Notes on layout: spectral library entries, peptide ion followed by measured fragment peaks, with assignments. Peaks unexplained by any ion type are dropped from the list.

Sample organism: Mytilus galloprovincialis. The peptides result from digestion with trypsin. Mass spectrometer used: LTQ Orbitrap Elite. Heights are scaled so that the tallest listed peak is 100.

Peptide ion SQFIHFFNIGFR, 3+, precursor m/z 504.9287
110.071	100	immonium H
120.080	80	immonium F
158.092	7	y1-NH3
175.119	19	y1
216.097	21	b2
228.134	7	int NI
251.150	10	int IH
257.139	27	int HF-CO
262.118	11	int FN
285.134	11	int HF
305.161	6	y2-NH3
363.166	7	b3
379.208	19	y3
398.218	15	int FIH
409.185	9	int FFN
492.293	11	y4
606.335	12	y5
613.310	5	b5
753.402	43	y6
900.471	49	y7
1037.532	8	y8
Estimated confidence: 99%

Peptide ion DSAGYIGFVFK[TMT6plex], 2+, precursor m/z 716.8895
120.081	34	immonium F
136.076	75	immonium Y
159.076	7	int SA
175.071	14	a2
177.102	9	int GF-CO
185.056	31	b2-H2O
193.097	31	int GY-CO
203.066	28	b2
205.097	8	int GF
216.098	7	int SAG
221.092	8	int GY
230.170	47	tag ion
256.093	61	b3-H2O
274.103	25	b3
292.130	5	int AGY
303.131	4	a4
313.114	11	b4-H2O
318.180	7	int IGF
331.125	56	b4
334.177	3	int GYI
376.275	57	y1
466.194	9	a5
476.178	4	b5-H2O
494.189	4	b5
523.344	100	y2
622.412	45	y3
769.479	17	y4
826.503	70	y5
939.585	19	y6
Estimated confidence: 99%